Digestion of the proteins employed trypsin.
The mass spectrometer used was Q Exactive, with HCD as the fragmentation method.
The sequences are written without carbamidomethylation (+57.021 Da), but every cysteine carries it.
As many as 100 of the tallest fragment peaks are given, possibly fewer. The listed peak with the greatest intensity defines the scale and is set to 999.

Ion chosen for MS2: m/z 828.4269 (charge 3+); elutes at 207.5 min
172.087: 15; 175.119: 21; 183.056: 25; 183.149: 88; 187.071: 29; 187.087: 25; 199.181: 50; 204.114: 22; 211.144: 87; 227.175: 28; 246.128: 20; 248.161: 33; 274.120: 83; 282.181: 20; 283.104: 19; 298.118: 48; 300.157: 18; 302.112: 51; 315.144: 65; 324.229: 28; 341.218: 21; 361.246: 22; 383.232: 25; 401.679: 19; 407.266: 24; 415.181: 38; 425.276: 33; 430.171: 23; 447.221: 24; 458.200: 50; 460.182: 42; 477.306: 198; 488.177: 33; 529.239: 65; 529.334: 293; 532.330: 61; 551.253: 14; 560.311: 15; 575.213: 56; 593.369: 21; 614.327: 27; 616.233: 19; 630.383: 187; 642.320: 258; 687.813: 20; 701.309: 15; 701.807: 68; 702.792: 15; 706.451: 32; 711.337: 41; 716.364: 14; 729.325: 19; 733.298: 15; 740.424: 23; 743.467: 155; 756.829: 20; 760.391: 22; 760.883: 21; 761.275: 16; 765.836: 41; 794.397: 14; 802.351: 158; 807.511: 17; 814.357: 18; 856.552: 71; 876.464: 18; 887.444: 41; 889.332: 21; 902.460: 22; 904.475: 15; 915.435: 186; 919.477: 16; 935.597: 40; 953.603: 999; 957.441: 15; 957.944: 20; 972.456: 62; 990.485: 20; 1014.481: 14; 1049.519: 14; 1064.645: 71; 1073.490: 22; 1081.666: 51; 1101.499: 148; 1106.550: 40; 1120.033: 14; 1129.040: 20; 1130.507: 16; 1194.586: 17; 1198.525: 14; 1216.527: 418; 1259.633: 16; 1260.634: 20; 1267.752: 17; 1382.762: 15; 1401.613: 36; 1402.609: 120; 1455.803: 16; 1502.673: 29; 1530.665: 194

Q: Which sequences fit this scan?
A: DRADAICLGEDWQPLLTPALTK
How sure: 99%

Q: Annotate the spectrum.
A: y_9 953.603, b_11 1216.527, y_5 529.334, b_6 642.320, y_9²⁺ 477.306, b_13 1530.665, y_6 630.383, b_8 915.435, b_7 802.351, y_7 743.467, b_10 1101.499, b_12 1402.609, int. PL-CO 183.149, int. PL 211.144, int. IC 274.120, y_8 856.552, y_10-NH3 1064.645, b_12²⁺ 701.807, int. WQ 315.144, b_5 529.239, b_9 972.456, y_10-H2O²⁺ 532.330, y_10 1081.666, int. DW 302.112, b_4 458.200, int. LL-CO 199.181, b_13²⁺ 765.836, a_8 887.444, y_9-H2O 935.597, int. LGED 415.181, int. GEDW 488.177, y_2 248.161, int. PLLT 425.276, int. AD 187.071, a_13 1502.673, int. PLL 324.229, int. LL 227.175, a_6 614.327, int. LTPA 383.232, int. DWQ 430.171, y_3 361.246, int. PLLTPA 593.369, int. PAL 282.181, int. IC-CO 246.128, b_13-H2O²⁺ 756.829, b_7²⁺ 401.679, int. DAI 300.157, b_14²⁺ 814.357, y_11 1267.752, y_12 1382.762, b_10²⁺ 551.253, b_11-H2O 1198.525

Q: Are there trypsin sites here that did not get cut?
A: Count: 1. Location: after R2.